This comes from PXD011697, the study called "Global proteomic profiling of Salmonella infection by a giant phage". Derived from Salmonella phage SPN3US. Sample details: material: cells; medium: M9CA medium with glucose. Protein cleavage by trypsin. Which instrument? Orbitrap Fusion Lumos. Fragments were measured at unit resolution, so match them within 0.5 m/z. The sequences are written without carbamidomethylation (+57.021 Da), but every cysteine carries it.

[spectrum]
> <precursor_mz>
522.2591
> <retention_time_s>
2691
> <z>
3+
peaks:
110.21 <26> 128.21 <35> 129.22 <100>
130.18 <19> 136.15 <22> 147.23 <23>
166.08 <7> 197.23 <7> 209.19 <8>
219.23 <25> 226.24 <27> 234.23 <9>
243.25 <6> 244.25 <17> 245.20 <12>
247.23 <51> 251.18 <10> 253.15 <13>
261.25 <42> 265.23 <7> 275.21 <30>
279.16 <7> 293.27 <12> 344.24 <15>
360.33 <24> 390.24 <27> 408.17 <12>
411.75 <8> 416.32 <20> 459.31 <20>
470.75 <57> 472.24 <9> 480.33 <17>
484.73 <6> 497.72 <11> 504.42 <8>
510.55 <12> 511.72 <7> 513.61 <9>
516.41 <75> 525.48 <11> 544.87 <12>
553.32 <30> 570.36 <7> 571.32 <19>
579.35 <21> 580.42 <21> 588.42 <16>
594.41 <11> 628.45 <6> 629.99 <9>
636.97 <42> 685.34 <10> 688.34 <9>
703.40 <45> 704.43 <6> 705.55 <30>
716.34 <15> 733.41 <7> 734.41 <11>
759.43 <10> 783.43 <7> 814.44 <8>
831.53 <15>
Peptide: [Acetyl]-LHDYYKDEVVNK
ID confidence: likely
Peak annotations: 129.22 = y1-H2O+, 516.41 = precursor-H2O+++, 470.75 = y11+++, 703.40 = y6+, 261.25 = y2+, 636.97 = y10++, 128.21 = a1+, 275.21 = b2-H2O+, 553.32 = b4-H2O+, 705.55 = y11++, 390.24 = b3-H2O+, 110.21 = H immonium, 360.33 = y3+, 147.23 = y1+, 136.15 = Y immonium, 579.35 = y9++, 416.32 = y7++, 459.31 = y4+, 571.32 = b4+, 480.33 = b7-H2O++, 588.42 = y5+, 716.34 = b5-H2O+, 831.53 = y7+, 293.27 = b2+, 544.87 = b8-H2O++, 408.17 = b3+, 734.41 = b5+, 594.41 = b9-H2O++, 814.44 = y7-NH3+, 265.23 = a2+, 704.43 = y6+ isotope, 243.25 = y2-H2O+